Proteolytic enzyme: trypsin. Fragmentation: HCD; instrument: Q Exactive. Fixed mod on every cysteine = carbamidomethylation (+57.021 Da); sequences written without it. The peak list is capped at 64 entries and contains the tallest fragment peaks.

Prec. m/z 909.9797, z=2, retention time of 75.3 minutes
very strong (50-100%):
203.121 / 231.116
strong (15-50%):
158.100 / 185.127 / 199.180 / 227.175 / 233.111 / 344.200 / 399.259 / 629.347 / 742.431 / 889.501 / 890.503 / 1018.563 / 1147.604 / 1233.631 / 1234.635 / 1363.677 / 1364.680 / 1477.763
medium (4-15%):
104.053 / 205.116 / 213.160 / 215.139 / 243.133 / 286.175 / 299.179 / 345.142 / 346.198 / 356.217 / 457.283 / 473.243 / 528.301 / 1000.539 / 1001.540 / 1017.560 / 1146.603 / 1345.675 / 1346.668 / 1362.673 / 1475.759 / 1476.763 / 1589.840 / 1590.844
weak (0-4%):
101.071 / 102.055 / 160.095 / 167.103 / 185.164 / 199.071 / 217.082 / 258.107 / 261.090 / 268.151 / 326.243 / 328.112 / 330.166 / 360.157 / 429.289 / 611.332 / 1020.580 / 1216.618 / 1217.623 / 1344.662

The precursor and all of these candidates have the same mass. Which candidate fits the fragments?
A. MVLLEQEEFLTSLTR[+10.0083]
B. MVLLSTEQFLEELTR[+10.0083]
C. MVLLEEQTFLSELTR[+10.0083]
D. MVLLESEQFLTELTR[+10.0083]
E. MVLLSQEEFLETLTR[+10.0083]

Selected: D, MVLLESEQFLTELTR[+10.0083]. Matched b and y ions stand at 9 for A, 9 for B, 10 for C, 15 for D and 13 for E.

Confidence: almost certain
Marked peaks: {"101.071": "immonium Q", "102.055": "immonium E", "104.053": "immonium M", "185.127": "y(1)", "185.164": "int VL-CO", "199.071": "int ES-H2O", "199.180": "int LL-CO", "203.121": "a(2)", "213.160": "int VL", "215.139": "int LT", "217.082": "int ES", "227.175": "int LL", "231.116": "b(2)", "243.133": "int LE", "258.107": "int EQ", "286.175": "y(2)", "326.243": "int VLL", "330.166": "int LES", "344.200": "b(3)", "345.142": "int SEQ", "356.217": "int LLE", "399.259": "y(3)", "429.289": "a(4)", "457.283": "b(4)", "528.301": "y(4)", "611.332": "y(5)-H2O", "629.347": "y(5)", "742.431": "y(6)", "889.501": "y(7)", "890.503": "y(7) 13C", "1000.539": "y(8)-NH3", "1001.540": "y(8)-NH3 13C", "1017.560": "y(8)", "1146.603": "y(9)", "1216.618": "y(10)-NH3", "1217.623": "y(10)-NH3 13C", "1233.631": "y(10)", "1344.662": "y(11)-H2O", "1362.673": "y(11)", "1475.759": "y(12)"}